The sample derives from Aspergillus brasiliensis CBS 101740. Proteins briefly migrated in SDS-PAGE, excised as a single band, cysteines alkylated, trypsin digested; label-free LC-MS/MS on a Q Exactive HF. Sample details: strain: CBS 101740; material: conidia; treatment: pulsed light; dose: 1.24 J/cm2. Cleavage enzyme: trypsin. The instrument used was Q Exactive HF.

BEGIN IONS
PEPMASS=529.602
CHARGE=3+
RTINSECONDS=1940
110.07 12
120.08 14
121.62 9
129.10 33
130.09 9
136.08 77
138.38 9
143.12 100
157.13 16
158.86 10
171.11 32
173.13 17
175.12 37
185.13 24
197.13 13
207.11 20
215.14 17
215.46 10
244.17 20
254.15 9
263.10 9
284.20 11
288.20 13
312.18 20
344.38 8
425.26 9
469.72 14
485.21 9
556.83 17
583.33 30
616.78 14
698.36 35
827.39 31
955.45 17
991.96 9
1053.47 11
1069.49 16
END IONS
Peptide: GIIAYNQEDGTLHR
Probability: 0.99
Alternatives: none in contention
Mods: none | Molecular formula: C68H107N21O23 | Theoretical neutral mass: 1585.7849 Da | Matched intensity: 67% | Source protein: Succinate dehydrogenase [ubiquinone] flavoprotein subunit, mitochondrial (ASPBRDRAFT_71746, A0A1L9UVK9) | Location: 231-244 | Protein's organism: Aspergillus brasiliensis | Precursor neutral mass: 1585.784 Da | Order not fixed by the main ion series: G1-I2, G10-T11
Fragment ions: 110.07 = imm. H, 136.08 = imm. Y, 143.12 = a2, 157.13 = int(IA-28), 171.11 = b2, 175.12 = y1, 185.13 = int(IA), 197.13 = int(TL-18), 215.14 = int(TL), 284.20 = b3, 312.18 = y2, 425.26 = y3, 583.33 = y5, 616.78 = y10^2, 698.36 = y6, 827.39 = y7, 955.45 = y8, 1069.49 = y9